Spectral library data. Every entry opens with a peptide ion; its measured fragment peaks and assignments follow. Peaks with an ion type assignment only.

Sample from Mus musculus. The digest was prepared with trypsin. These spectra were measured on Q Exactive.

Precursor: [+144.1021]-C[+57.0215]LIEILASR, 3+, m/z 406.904
```
{102.06, 12} = imm. E
{145.11, 43} = whole tag
{158.09, 32} = y1-NH3
{175.12, 75} = y1
{245.12, 33} = y2-NH3
{262.15, 26} = y2
{277.14, 22} = a1
{305.14, 94} = b1
{315.18, 11} = y3-H2O
{316.16, 16} = y3-NH3
{333.19, 100} = y3
{390.23, 19} = a2
{418.22, 95} = b2
{446.27, 91} = y4
{503.31, 15} = a3
{531.31, 57} = b3
{559.36, 26} = y5
{660.35, 53} = b4
{688.40, 14} = y6
```
ID confidence: 99%

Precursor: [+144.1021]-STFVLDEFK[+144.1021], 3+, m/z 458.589
```
{102.06, 8} = imm. E
{120.08, 35} = imm. F
{145.11, 27} = whole tag
{217.08, 8} = int. DE-CO
{229.12, 8} = int. LD
{232.14, 10} = b1
{245.08, 6} = int. DE
{291.21, 100} = y1
{333.19, 20} = b2
{438.28, 56} = y2
{452.26, 35} = a3
{462.25, 11} = b3-H2O
{480.26, 72} = b3
{549.32, 19} = y3-H2O
{551.33, 16} = a4
{567.33, 16} = y3
{579.33, 41} = b4
{682.35, 23} = y4
```
ID confidence: 99%

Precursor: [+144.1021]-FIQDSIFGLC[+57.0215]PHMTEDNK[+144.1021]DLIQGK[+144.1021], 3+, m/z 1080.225
```
{110.07, 33} = imm. H
{133.04, 19} = imm. C(cam)
{145.11, 76} = whole tag
{207.12, 22} = int. PH-CO
{235.12, 47} = int. PH
{264.18, 24} = a1
{291.21, 44} = y1
{292.18, 100} = b1
{348.24, 69} = y2
{405.26, 50} = b2
{459.27, 46} = y3-NH3
{476.30, 38} = y3
{502.27, 22} = int. DNK[+144.1021]
{533.32, 35} = b3
{589.38, 27} = y4
{602.37, 16} = y8²⁺
{648.35, 84} = b4
{702.46, 29} = y5
{717.37, 51} = b5-H2O
{735.38, 77} = b5
{830.45, 36} = b6-H2O
{848.46, 29} = b6
{1203.73, 28} = y8
```
ID confidence: 99%

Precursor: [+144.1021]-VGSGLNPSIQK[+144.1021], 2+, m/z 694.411
```
{145.11, 63} = whole tag
{185.09, 6} = int. PS
{216.18, 18} = a1
{244.18, 20} = b1
{291.21, 64} = y1
{360.24, 8} = a3
{370.22, 16} = b3-H2O
{388.23, 13} = b3
{401.26, 22} = y2-H2O
{402.25, 42} = y2-NH3
{419.27, 43} = y2
{426.23, 7} = int. PSIQ
{427.24, 14} = b4-H2O
{445.25, 50} = b4
{530.34, 30} = a5
{532.36, 25} = y3
{558.34, 32} = b5
{619.39, 14} = y4
{644.39, 10} = a6
{672.38, 78} = b6
{685.90, 7} = p-NH3²⁺
{698.43, 8} = y5-H2O
{699.42, 6} = y5-NH3
{716.44, 100} = y5
{813.46, 6} = y6-NH3
{830.49, 20} = y6
{838.46, 10} = b8-H2O
{856.47, 8} = b8
{1000.60, 7} = y8
{1144.65, 17} = y10
```
ID confidence: 99%

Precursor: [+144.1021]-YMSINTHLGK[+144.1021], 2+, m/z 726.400
```
{110.07, 27} = imm. H
{136.07, 8} = imm. Y
{145.11, 46} = whole tag
{251.15, 7} = int. HL
{280.18, 13} = a1
{291.21, 39} = y1
{308.17, 43} = b1
{348.24, 100} = y2
{353.16, 10} = int. NTH
{439.21, 17} = b2
{461.32, 62} = y3
{466.24, 6} = int. INTH
{498.25, 9} = a3
{508.23, 40} = b3-H2O
{526.24, 28} = b3
{598.38, 38} = y4
{611.33, 6} = a4
{621.32, 18} = b4-H2O
{639.33, 8} = b4
{699.43, 20} = y5
{717.89, 6} = p-NH3²⁺
{753.37, 28} = b5
{796.44, 8} = y6-NH3
{813.47, 29} = y6
{836.41, 11} = b6-H2O
{854.42, 14} = b6
{926.55, 11} = y7
{963.48, 6} = a7
{991.47, 5} = b7
{1013.59, 15} = y8
{1144.62, 15} = y9
```
ID confidence: 99%

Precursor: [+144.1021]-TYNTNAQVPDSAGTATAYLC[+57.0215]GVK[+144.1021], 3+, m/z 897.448
```
{136.08, 19} = imm. Y
{145.11, 21} = whole tag
{185.09, 8} = int. PD-CO
{213.09, 34} = int. PD
{246.16, 13} = b1
{282.11, 25} = int. PDS-H2O
{291.21, 100} = y1
{300.12, 37} = int. PDS
{390.28, 20} = y2
{409.22, 14} = b2
{447.30, 52} = y3
{523.26, 45} = b3
{606.30, 23} = b4-H2O
{607.34, 75} = y4
{624.31, 28} = b4
{720.34, 14} = b5-H2O
{720.42, 39} = y5
{738.35, 68} = b5
{809.39, 87} = b6
{883.48, 39} = y6
{909.46, 12} = a7
{920.42, 22} = b7-NH3
{937.45, 96} = b7
{954.52, 25} = y7
{1019.49, 8} = b8-NH3
{1036.52, 47} = b8
{1055.57, 24} = y8
{1126.60, 12} = y9
```
ID confidence: 99%